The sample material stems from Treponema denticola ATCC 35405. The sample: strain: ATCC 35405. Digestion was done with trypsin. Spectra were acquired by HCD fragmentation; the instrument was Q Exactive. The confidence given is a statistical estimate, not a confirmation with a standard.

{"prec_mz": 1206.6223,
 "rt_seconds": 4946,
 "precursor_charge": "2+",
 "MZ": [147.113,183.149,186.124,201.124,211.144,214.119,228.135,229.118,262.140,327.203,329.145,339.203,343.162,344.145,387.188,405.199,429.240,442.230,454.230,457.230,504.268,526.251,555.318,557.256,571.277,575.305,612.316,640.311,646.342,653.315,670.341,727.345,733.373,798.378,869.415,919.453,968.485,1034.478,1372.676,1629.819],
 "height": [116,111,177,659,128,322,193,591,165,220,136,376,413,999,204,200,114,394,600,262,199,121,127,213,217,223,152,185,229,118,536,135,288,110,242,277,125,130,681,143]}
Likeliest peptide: DIDINVLGSIPLQDWSAAVE(+14.02)DK - fairly confident, 90%
Mods: methylation on E20 | Chemical formula: C107H170N26O37 | Error: +3.3 ppm | Share of listed intensity explained: 88% | Bond coverage: 16 of 21 | Protein match: Oligopeptide/dipeptide ABC transporter, peptide-binding protein (TDE_1273, Q73N82) | Protein positions: 265-286 | Protein's organism: Treponema denticola | Neutral mass: 2411.230 Da | Order not fixed by the main ion series: D1-I2, G8-I10, P11-Q13
What each peak is: y1 = 147.113; internal IP-28 = 183.149; internal NV-28 = 186.124; a2 = 201.124; internal IP = 211.144; internal NV = 214.119; internal IN = 228.135; b2 = 229.118; y2 = 262.140; internal INV = 327.203; internal PLQ = 339.203; internal DIN = 343.162; b3 = 344.145; y3-18 = 387.188; y3 = 405.199; internal DINV = 442.230; internal PLQD = 454.230; b4 = 457.230; y4 = 504.268; b5 = 571.277; y5 = 575.305; internal PLQDW = 640.311; y6 = 646.342; b6-17 = 653.315; b6 = 670.341; internal PLQDWS = 727.345; y7 = 733.373; y8 = 919.453; y9 = 1034.478; y12 = 1372.676; y15 = 1629.819